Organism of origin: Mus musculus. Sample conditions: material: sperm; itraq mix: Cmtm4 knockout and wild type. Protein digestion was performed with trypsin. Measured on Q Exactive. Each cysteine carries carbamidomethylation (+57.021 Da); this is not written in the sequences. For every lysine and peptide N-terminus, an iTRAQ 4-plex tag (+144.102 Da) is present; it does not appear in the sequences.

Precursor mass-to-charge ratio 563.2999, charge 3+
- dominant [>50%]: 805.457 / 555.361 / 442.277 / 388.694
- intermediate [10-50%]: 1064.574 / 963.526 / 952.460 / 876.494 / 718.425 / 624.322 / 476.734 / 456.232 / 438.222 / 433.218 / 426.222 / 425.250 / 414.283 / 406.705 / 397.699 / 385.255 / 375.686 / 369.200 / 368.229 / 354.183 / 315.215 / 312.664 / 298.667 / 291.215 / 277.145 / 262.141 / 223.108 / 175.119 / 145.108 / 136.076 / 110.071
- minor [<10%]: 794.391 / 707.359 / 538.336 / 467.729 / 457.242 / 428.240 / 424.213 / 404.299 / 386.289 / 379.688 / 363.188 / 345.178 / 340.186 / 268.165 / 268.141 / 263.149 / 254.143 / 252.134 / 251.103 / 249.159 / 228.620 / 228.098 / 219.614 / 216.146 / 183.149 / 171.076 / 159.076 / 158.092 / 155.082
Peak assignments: 442.277: y4, 805.457: y7, 555.361: y5, 456.232: b3, 136.076: immonium Y, 312.664: b5++, 718.425: y6, 438.222: b3-H2O, 397.699: b7-H2O++, 175.119: y1, 425.250: y4-NH3, 354.183: b6-H2O++, 963.526: y9, 876.494: y8, 624.322: b5, 476.734: b9-H2O++, 385.255: y3, 223.108: int. SY-CO, 368.229: y3-NH3, 952.460: b9-H2O, 369.200: b2, 110.071: immonium H, 145.108: whole tag, 277.145: b4++, 433.218: b8-H2O++, 1064.574: y10, 406.705: b7++, 363.188: b6++, 228.620: b3++, 707.359: b6-H2O, 155.082: int. GP, 538.336: y5-NH3, 794.391: b7-H2O, 428.240: a3, 251.103: int. SY, 219.614: b3-H2O++, 159.076: int. SA, 268.165: int. IGP, 268.141: b4-H2O++, 158.092: y1-NH3
Putative IDs:
1. SHSPATSASYIGPIR	confident
Error: -1.9 ppm | Protein match: Alpha-N-acetylgalactosaminide alpha-2,6-sialyltransferase 2 (St6galnac2, C0J8I2) | Protein's organism: Mus musculus | Cleavage: one end was not made by the enzyme | Order not fixed by the main ion series: S1-H2, P13-I14